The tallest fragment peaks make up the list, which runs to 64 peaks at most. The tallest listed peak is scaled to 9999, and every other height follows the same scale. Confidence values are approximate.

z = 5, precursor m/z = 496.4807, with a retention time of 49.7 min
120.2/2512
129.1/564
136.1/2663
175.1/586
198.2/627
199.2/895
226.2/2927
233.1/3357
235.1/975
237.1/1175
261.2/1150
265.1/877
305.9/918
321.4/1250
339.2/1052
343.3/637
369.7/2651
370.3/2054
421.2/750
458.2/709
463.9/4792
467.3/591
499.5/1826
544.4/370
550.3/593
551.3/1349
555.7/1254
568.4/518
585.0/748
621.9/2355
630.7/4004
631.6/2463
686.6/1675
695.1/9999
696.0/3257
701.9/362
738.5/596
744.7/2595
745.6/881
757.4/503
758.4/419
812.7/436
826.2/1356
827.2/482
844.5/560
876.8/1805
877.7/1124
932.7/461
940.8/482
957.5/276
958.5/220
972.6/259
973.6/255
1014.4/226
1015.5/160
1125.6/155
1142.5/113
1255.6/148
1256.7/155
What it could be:
* LFPQLQTYVPYRPHPPQLRK (prob. 99%)
Modified residues: none | Matched intensity: 48% | Bond coverage: 10 of 19 | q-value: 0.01 | Protein: Pleckstrin homology domain-containing family A member 7 (Plekha7, Q3UIL6) | Residues: 878-897 | Order taken from the database: L1-F2, P3-L5, P10-R12, P13-H14, Q17-K20
Assignments: 695.1: y11(2+); 463.9: y11(3+); 233.1: a2; 136.1: Imm-Y; 369.7: y6(2+); 744.7: y12(2+); 120.2: Imm-F; 876.8: y14(2+); 826.2: y13(2+); 551.3: y13(3+); 321.4: y5(2+); 261.2: b2; 738.5: y6; 129.1: y1-H2O; 940.8: y15(2+); 544.4: y4; 972.6: y8

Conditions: The sample derives from Mus musculus. Conditions of this sample: strain: TX1072 female embryonic stem cell line or derived clone; material: embryonic stem cell nuclear extract; extract: anti-FLAG immunoprecipitation, on-bead digest. The proteins had been digested by trypsin. The spectra come from Orbitrap Fusion, and fragmentation was by HCD. Fragment masses are of low resolution, good to about 0.5 m/z.